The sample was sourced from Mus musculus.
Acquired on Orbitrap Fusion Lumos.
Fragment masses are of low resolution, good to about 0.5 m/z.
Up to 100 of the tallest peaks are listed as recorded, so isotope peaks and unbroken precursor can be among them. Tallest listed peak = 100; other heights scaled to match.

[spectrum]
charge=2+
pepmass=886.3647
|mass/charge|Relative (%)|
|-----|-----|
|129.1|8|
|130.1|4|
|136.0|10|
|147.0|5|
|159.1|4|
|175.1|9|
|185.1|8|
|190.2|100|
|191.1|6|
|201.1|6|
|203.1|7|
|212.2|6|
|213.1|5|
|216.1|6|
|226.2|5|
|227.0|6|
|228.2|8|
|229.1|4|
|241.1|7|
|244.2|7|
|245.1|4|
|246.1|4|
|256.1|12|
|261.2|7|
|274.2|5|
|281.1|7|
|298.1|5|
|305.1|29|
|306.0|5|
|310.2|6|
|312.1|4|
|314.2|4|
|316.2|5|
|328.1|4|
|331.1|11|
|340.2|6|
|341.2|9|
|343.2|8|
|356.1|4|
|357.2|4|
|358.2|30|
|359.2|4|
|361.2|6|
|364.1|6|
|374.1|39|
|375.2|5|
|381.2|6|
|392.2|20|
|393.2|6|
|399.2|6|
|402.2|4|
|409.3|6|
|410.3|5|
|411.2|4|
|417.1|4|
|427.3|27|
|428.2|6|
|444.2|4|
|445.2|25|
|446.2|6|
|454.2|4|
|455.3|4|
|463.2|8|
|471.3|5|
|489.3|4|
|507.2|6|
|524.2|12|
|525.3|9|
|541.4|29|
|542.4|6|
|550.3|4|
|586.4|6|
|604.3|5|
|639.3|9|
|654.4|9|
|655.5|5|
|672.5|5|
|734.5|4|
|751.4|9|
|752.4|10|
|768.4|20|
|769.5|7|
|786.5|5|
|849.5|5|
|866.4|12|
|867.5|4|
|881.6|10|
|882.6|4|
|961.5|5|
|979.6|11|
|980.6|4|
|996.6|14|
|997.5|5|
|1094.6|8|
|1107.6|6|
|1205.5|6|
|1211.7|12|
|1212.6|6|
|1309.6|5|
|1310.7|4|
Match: (+42.01)-M(+15.99)DSASQDINLNS(+79.97)PNK [very strong, 99%]
PTMs: acetylation on the N-terminus, oxidation on M1 and phosphorylation on S12
Molecular formula: C67H111N20O32PS
Error: +1.0 ppm
Explained intensity: 63%
Cleavages seen: 13 of 14
Source protein: Tumor protein D54 (Tpd52l2, Q9CYZ2)
Protein positions: 1-15
Organism: Mus musculus
What each peak is:
m/z 129.1: y1-H2O
m/z 190.2: b1
m/z 244.2: y2-NH3
m/z 261.2: y2
m/z 305.1: b2
m/z 341.2: y3-NH3
m/z 358.2: y3
m/z 359.2: y3+i
m/z 364.1: a3
m/z 374.1: b3-H2O
m/z 375.2: b3-H2O+i
m/z 392.2: b3
m/z 393.2: b3+i
m/z 427.3: y4-H3PO4
m/z 428.2: y4-H3PO4+i
m/z 445.2: b4-H2O
m/z 463.2: b4
m/z 507.2: y4-H2O
m/z 525.3: y4
m/z 541.4: y5-H3PO4
m/z 542.4: y5-H3PO4+i
m/z 550.3: b5
m/z 639.3: y5
m/z 654.4: y6-H3PO4
m/z 752.4: y6
m/z 768.4: y7-H3PO4
m/z 769.5: y7-H3PO4+i
m/z 849.5: y7-NH3
m/z 866.4: y7
m/z 867.5: y7+i
m/z 881.6: y8-H3PO4
m/z 882.6: y8-H3PO4+i
m/z 961.5: y8-H2O
m/z 979.6: y8
m/z 980.6: y8+i
m/z 996.6: y9-H3PO4
m/z 997.5: y9-H3PO4+i
m/z 1094.6: y9
m/z 1205.5: y10-NH3
m/z 1211.7: y11-H3PO4
m/z 1212.6: y11-H3PO4+i
m/z 1309.6: y11
m/z 1310.7: y11+i